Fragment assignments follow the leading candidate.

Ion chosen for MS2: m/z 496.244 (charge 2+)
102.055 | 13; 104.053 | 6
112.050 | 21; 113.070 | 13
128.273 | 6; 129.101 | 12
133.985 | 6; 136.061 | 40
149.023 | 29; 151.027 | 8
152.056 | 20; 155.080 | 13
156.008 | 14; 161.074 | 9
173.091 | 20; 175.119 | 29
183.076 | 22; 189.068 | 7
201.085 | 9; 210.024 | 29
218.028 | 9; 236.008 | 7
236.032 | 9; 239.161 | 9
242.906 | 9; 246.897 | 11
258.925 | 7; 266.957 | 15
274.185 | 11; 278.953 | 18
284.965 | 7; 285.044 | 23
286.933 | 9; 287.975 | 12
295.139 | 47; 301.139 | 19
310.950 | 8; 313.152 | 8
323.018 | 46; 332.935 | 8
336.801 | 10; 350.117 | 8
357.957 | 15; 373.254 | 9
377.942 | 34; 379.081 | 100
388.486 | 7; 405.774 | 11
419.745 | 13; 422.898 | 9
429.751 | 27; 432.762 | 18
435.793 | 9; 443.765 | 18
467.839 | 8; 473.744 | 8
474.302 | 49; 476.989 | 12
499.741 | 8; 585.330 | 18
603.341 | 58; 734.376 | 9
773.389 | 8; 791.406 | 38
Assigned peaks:
  175.119 y1
  274.185 y2
  373.254 y3
  474.302 y4
  603.341 y5
  734.376 y6
  791.406 y7
  201.085 b2
  585.330 y5-H2O
  773.389 y7-H2O
  183.076 b2-H2O
  102.055 a1
  173.091 a2
  104.053 imm M
Shortlist: {"EAGMETVVR": 0.99}
Modifications: none | Formula: C40H70N12O15S | Theoretical neutral mass: 990.4804 Da | Matched intensity: 27% | Backbone bonds with an ion: 7 of 8 | Observed mass: 990.473 Da | Order not fixed by the main ion series: E1-A2

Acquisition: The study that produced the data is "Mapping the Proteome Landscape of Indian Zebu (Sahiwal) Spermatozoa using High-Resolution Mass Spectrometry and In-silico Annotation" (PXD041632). The origin of the sample is Bos taurus. Sample conditions: strain: Sahiwal; material: spermatozoa. For digestion, trypsin was used. The measurements were made on maXis.